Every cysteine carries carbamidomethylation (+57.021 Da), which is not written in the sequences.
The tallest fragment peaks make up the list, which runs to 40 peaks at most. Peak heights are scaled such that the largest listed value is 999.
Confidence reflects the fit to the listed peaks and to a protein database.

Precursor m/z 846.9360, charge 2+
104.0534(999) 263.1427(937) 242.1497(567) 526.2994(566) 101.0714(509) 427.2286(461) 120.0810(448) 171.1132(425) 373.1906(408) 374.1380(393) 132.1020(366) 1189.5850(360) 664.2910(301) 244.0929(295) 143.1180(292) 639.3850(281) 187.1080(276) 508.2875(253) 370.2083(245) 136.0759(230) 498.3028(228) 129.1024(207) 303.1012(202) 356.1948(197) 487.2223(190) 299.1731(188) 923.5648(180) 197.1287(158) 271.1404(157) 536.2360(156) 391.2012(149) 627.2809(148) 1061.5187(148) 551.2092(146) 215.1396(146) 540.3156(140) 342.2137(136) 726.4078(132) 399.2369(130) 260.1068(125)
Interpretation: AVAGAGVLSGYDQLQML (near certain)
Modified residues: none; Molecular formula: C74H121N19O24S; Calculated monoisotopic mass: 1691.8553 Da; Mass error: +1.3 ppm; Measured neutral mass: 1691.857 Da; Cleavage: one end was not made by the enzyme; Order taken from the database: A1-V2, G10-D12
Assignments: 101.0714: Imm-Q | 104.0534: Imm-M | 132.1020: y1 | 136.0759: Imm-Y | 143.1180: a2 | 171.1132: b2 | 242.1497: b3 | 244.0929: int DQ | 260.1068: int QM | 263.1427: y2 | 299.1731: b4 | 342.2137: a5 | 370.2083: b5 | 373.1906: y3-H2O | 391.2012: y3 | 399.2369: a6 | 427.2286: b6 | 498.3028: a7 | 508.2875: b7-H2O | 526.2994: b7 | 639.3850: b8 | 726.4078: b9 | 1061.5187: b12 | 1189.5850: b13

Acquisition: Origin (species): Marchantia polymorpha. The protease used was trypsin. Acquired on Q Exactive with HCD.